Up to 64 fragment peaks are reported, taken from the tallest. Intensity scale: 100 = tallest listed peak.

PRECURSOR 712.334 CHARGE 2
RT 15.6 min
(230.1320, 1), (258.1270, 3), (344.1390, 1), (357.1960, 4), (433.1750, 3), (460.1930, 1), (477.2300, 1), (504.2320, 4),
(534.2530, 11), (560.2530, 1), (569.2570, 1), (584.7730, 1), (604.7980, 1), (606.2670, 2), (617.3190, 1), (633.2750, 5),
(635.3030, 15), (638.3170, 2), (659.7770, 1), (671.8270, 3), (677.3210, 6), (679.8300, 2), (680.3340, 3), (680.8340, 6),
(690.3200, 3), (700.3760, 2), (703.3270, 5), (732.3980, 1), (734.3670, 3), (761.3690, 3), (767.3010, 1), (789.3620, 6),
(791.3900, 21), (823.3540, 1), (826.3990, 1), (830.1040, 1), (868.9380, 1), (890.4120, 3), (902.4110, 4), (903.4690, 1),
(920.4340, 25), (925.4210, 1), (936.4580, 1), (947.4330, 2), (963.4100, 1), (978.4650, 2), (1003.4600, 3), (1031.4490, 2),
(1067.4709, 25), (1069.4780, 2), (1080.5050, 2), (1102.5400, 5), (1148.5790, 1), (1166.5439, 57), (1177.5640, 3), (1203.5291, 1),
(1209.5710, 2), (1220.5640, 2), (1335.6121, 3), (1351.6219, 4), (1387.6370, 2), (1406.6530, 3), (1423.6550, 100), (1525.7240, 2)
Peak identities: 230.1320 = a2; 258.1270 = b2; 357.1960 = b3; 433.1750 = VM(ox)EG internal; 477.2300 = y5; 504.2320 = b4; 534.2530 = y6; 633.2750 = b5; 635.3030 = y7; 680.3340 = parent-CH4SO^2; 703.3270 = parent-H2O^2; 734.3670 = y8; 761.3690 = a7; 789.3620 = b7; 791.3900 = y9; 890.4120 = b8; 902.4110 = y10-H2O; 920.4340 = y10; 947.4330 = b9; 1067.4709 = y11; 1102.5400 = y12-CH4SO; 1166.5439 = y12; 1335.6121 = y13-NH3; 1423.6550 = parent
Best candidate: AWVM(ox)EGVTGSGEGK 99%
Modifications: oxidation on M4
Elemental formula: C60H94N16O22S
Theoretical neutral mass: 1422.6449 Da
Backbone bonds with an ion: 8 of 13
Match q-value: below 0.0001
Residues the ladder does not order: A1-W2, S10-K14

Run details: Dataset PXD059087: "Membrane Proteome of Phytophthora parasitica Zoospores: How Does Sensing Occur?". The biological source of the sample is Phytophthora nicotianae. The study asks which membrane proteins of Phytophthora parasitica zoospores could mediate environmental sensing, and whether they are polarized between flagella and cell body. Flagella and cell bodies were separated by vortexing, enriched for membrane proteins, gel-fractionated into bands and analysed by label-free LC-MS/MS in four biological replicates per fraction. Recorded for this sample: material: zoospore flagella membrane fraction; time: zoospore stage; medium: V8 liquid medium, then 2% water agar for 7 days, zoospores released in water; extract: membrane-enriched (Mem-PER), SDS-PAGE gel band in-gel tryptic digest. Digestion of the proteins employed trypsin. For these measurements the instrument was timsTOF Pro.